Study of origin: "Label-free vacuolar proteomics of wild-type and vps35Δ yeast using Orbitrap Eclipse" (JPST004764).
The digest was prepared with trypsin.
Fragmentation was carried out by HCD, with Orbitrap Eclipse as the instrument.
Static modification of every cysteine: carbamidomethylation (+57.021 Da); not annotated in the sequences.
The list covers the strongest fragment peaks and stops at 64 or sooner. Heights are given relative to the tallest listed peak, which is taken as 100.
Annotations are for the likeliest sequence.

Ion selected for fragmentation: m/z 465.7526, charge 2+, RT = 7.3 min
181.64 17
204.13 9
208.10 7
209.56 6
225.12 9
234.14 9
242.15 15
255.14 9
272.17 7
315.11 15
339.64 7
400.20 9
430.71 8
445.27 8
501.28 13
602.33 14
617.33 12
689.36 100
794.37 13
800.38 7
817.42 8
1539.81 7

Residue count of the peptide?
The peptide is 9 residues long.

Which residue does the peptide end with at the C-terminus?
R (arginine).

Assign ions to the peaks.
272.17  y2 +PR
501.28  y5 +GTA
602.33  y6 +T
689.36  y7 +S
242.15  b2 +LQ
255.14  y2-NH3
800.38  y8-NH3
400.20  y8-H2O^2
225.12  b2-NH3

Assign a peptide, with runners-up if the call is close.
LQSTGTAPR, probability 99%

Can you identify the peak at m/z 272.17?
Peak m/z 272.17 -> y2: the last 2 residues (PR), charge 1+.

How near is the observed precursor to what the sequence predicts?
Using the theoretical m/z of 465.7538, one obtains an error of -2.6 ppm.

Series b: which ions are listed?
b2.

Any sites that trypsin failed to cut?
No missed cleavages.